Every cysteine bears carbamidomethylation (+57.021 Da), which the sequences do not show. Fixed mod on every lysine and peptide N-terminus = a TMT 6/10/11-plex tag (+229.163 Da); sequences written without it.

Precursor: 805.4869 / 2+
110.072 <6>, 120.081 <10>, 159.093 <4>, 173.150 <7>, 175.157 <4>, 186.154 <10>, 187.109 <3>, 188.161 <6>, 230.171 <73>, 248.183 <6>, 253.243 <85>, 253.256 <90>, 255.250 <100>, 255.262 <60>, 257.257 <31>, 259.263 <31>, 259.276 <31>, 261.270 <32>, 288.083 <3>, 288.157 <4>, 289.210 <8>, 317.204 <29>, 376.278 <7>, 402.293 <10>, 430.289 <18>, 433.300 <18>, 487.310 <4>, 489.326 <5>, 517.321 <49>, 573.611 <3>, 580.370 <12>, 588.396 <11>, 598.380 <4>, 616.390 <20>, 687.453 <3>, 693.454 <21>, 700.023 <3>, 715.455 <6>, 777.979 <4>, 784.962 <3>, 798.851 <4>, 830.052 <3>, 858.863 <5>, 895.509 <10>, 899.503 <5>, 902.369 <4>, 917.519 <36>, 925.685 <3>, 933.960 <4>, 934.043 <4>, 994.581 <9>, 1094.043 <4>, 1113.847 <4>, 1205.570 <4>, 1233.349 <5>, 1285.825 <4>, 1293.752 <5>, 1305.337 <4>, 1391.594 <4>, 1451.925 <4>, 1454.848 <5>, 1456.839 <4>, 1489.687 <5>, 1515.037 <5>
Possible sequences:
1) SLSVVSDLFGK (confident, 99%)
Mods: only the fixed ones | Chemical formula: C68[13C]8H126N14[15N]2O21 | Monoisotopic mass: 1608.9493 Da | Intensity explained: 37% | Measured neutral mass: 1608.959 Da
Peak identities:
110.072 <6> (?), 120.081 <10> (immonium F), 159.093 <4> (?), 173.150 <7> (?), 175.157 <4> (?), 186.154 <10> (?), 187.109 <3> (?), 188.161 <6> (?), 230.171 <73> (whole tag), 248.183 <6> (?), 253.243 <85> (?), 253.256 <90> (?), 255.250 <100> (?), 255.262 <60> (?), 257.257 <31> (?), 259.263 <31> (?), 259.276 <31> (?), 261.270 <32> (?), 288.083 <3> (?), 288.157 <4> (?), 289.210 <8> (a1), 317.204 <29> (b1), 376.278 <7> (y1), 402.293 <10> (a2), 430.289 <18> (b2), 433.300 <18> (y2), 487.310 <4> (?), 489.326 <5> (a3), 517.321 <49> (b3), 573.611 <3> (?), 580.370 <12> (y3), 588.396 <11> (a4), 598.380 <4> (b4-H2O), 616.390 <20> (b4), 687.453 <3> (?), 693.454 <21> (y4), 700.023 <3> (?), 715.455 <6> (b5), 777.979 <4> (?), 784.962 <3> (?), 798.851 <4> (?), 830.052 <3> (?), 858.863 <5> (?), 895.509 <10> (y6), 899.503 <5> (b7-H2O), 902.369 <4> (?), 917.519 <36> (b7), 925.685 <3> (?), 933.960 <4> (?), 934.043 <4> (?), 994.581 <9> (y7), 1094.043 <4> (?), 1113.847 <4> (?), 1205.570 <4> (?), 1233.349 <5> (?), 1285.825 <4> (?), 1293.752 <5> (?), 1305.337 <4> (?), 1391.594 <4> (?), 1451.925 <4> (?), 1454.848 <5> (?), 1456.839 <4> (?), 1489.687 <5> (?), 1515.037 <5> (?)

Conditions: Taxonomy: Mytilus galloprovincialis. Experimental condition: material: oocytes; multiplexed conditions: seawater control, DMSO 1.5 M, ethylene glycol 1.5 M, each cryoprotectant with flash freezing or monitored slow freezing; fraction: 8. The proteins underwent trypsin digestion. Recorded on LTQ Orbitrap Elite.